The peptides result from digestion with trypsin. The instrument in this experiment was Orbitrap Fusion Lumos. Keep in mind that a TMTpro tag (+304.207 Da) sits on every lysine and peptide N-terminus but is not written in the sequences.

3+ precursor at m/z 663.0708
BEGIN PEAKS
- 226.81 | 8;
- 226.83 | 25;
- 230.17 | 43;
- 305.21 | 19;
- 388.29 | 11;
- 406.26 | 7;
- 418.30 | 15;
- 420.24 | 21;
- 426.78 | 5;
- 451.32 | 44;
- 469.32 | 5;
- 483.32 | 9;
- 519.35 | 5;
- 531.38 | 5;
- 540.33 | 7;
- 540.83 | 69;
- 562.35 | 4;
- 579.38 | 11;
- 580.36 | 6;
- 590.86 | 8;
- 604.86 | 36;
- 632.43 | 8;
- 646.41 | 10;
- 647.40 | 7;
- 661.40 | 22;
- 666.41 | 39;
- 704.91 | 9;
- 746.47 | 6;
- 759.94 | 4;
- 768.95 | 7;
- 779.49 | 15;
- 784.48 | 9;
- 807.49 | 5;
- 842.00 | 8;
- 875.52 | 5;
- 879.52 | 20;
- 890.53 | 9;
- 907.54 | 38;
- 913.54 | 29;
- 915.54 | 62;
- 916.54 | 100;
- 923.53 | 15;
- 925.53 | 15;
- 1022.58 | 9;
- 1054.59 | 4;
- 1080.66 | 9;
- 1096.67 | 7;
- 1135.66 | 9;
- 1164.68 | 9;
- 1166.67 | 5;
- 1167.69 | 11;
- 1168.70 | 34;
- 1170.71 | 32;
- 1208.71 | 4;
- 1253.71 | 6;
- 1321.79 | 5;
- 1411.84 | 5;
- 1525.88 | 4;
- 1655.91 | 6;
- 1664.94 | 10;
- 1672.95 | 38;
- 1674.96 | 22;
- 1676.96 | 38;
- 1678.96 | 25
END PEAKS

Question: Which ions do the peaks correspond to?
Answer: [(451.32, "y1 +K"), (579.38, "y2 +Q"), (666.41, "y3 +S"), (779.49, "y4 +L"), (907.54, "y5 +Q"), (1022.58, "y6 +D"), (1135.66, "y7 +L"), (784.48, "y8^2 +K"), (420.24, "b1 +D"), (426.78, "b2^2 +K"), (483.32, "b3^2 +L"), (1080.66, "b4 +D"), (540.83, "b4^2"), (1208.71, "b5 +Q"), (604.86, "b5^2"), (1321.79, "b6 +L"), (661.40, "b6^2"), (704.91, "b7^2 +S"), (768.95, "b8^2 +Q"), (562.35, "y2-NH3"), (890.53, "y5-NH3"), (759.94, "b8-H2O^2"), (305.21, "whole tag")]

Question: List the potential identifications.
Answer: DKLDQLSQK
Assignment confidence: 0.99

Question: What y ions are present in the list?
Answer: y1, y2, y3, y4, y5, y6, y7 and y8.